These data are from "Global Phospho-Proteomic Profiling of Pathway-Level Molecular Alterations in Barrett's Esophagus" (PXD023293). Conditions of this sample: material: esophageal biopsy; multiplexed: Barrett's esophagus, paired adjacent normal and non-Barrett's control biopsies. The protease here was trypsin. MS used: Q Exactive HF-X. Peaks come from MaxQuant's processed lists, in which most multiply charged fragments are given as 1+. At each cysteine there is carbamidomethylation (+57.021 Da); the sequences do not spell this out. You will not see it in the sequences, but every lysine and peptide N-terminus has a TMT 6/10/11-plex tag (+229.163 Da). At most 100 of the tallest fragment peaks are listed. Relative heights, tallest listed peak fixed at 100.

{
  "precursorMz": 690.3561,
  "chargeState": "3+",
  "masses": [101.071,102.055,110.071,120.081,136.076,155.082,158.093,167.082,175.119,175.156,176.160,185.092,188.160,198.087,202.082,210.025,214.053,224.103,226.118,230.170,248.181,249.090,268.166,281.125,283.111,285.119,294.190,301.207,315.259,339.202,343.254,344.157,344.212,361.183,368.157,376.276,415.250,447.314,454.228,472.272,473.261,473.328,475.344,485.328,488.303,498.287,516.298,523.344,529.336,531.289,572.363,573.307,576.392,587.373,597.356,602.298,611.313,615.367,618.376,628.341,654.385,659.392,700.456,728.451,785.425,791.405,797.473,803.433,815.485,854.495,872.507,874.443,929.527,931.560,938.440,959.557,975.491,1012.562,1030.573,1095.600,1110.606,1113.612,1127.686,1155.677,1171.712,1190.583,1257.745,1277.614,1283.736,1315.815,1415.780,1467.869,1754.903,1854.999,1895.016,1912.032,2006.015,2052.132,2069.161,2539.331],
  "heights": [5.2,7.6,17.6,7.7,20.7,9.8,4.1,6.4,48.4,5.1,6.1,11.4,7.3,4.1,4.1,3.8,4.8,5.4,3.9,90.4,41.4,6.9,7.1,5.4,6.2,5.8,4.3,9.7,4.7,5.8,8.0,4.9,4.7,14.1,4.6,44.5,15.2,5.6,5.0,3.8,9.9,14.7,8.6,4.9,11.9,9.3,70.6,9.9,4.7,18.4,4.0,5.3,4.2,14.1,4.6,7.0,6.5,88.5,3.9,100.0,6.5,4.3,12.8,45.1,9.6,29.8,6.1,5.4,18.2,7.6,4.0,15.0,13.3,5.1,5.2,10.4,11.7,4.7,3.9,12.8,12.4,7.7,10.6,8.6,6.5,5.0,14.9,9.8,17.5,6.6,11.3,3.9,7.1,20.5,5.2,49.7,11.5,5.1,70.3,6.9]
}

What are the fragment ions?
immonium Y	136.076
int. PG	155.082
y1-NH3	158.093
y1	175.119
int. SGG	202.082
tag ion	230.170
int. TM(ox)	249.090
int. PGI	268.166
b1	301.207
int. PGIA	339.202
y3-NH3	344.157
y3	361.183
b2	415.250
int. PGIAD	454.228
a3	488.303
b3-H2O	498.287
b3	516.298
y5	531.289
a4	587.373
b4-H2O	597.356
y6-NH3	611.313
b4	615.367
y6	628.341
a5	700.456
b5	728.451
y7	791.405
b6-H2O	797.473
b6	815.485
b7-H2O	854.495
b7	872.507
y8-CH4SO	874.443
b8	929.527
y8	938.440
y9-CH4SO	975.491
b9-H2O	1012.562
b9	1030.573
b10-H2O	1113.612
y12-CH4SO	1190.583
y13-CH4SO	1277.614

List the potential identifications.
ANTVLSGGTTM(ox)YPGIADR (0.99)

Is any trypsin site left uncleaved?
Missed cleavages: none.

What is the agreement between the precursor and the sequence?
Since the calculated m/z is 690.3560, the error works out to +0.1 ppm.

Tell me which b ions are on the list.
b1, b2, b3, b4, b5, b6, b7, b8 and b9.